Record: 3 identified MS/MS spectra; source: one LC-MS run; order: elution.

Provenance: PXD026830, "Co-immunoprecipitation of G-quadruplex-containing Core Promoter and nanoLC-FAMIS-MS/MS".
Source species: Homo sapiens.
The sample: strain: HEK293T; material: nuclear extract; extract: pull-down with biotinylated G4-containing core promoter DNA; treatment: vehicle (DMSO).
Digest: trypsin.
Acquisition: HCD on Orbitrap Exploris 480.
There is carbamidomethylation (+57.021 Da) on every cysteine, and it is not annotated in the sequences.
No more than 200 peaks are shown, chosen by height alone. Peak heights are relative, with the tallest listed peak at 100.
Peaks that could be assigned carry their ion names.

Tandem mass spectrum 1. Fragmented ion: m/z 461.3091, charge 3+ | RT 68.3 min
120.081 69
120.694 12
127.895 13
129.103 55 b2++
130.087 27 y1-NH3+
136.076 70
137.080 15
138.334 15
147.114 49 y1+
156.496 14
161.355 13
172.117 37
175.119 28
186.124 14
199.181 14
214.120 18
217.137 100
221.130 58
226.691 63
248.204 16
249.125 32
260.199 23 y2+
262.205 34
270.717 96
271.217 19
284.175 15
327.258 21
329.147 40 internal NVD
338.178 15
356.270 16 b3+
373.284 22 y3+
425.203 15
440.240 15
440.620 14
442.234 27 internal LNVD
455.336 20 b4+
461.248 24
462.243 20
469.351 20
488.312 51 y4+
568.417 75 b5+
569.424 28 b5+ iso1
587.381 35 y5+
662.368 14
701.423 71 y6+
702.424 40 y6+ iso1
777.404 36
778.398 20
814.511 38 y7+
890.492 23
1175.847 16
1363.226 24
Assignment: KKVVILNVDLLK (99%)
Calculated mass: 1380.9068 Da | Bond coverage: 10 of 11 | Protein: Protein RRP5 homolog (PDCD11, Q14690)

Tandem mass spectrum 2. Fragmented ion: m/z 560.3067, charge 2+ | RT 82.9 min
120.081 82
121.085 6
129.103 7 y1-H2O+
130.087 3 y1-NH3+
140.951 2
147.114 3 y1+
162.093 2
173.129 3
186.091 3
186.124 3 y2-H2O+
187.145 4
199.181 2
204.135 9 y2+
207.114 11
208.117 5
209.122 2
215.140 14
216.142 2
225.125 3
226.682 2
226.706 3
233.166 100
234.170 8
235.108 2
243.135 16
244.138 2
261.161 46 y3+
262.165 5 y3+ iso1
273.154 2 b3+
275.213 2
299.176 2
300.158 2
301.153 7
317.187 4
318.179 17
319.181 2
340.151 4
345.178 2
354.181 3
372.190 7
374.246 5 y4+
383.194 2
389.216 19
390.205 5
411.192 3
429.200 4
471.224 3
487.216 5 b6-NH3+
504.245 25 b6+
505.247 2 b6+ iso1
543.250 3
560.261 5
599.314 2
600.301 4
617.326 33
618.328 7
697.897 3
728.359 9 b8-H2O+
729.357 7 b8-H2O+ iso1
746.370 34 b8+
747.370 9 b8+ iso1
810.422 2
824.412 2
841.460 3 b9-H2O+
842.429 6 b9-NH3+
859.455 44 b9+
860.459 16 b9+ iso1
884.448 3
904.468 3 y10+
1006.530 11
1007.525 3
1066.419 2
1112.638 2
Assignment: KSGGSSKNLGGK (95%)
Calculated mass: 1118.6044 Da | Bond coverage: 7 of 11 | Protein: Large ribosomal subunit protein bL27m (MRPL27, Q9P0M9)

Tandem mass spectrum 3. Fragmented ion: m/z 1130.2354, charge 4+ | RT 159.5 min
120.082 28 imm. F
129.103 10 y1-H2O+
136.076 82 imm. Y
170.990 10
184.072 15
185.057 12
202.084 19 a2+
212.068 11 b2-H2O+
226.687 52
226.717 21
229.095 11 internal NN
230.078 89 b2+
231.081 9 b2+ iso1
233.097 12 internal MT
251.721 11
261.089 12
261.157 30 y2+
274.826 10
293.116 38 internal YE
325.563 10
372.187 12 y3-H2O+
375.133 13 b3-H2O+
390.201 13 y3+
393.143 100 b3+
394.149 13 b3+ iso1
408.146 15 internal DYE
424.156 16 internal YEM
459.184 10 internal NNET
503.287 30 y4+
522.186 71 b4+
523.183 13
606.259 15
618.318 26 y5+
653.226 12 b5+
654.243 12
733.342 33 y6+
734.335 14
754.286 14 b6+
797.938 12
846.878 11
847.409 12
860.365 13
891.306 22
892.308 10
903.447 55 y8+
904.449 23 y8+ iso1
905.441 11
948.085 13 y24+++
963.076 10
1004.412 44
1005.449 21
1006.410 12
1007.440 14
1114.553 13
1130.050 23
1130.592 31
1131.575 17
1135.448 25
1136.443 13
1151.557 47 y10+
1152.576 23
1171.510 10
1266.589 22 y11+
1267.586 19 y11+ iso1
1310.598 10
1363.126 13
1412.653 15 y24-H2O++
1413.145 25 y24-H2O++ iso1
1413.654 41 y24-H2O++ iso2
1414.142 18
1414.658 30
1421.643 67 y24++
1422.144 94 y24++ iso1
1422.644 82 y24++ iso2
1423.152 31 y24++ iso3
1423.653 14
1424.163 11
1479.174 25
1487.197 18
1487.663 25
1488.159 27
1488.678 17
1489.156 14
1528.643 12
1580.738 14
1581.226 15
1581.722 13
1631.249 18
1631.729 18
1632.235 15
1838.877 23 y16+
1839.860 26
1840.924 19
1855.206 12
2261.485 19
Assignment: NDYEMTFNNETSVMPCEDDHHLPTVQFDFTGIDDLENK (90%)
Calculated mass: 4516.9046 Da | Bond coverage: 15 of 37 | Protein: Replication protein A 70 kDa DNA-binding subunit (RPA1, P27694)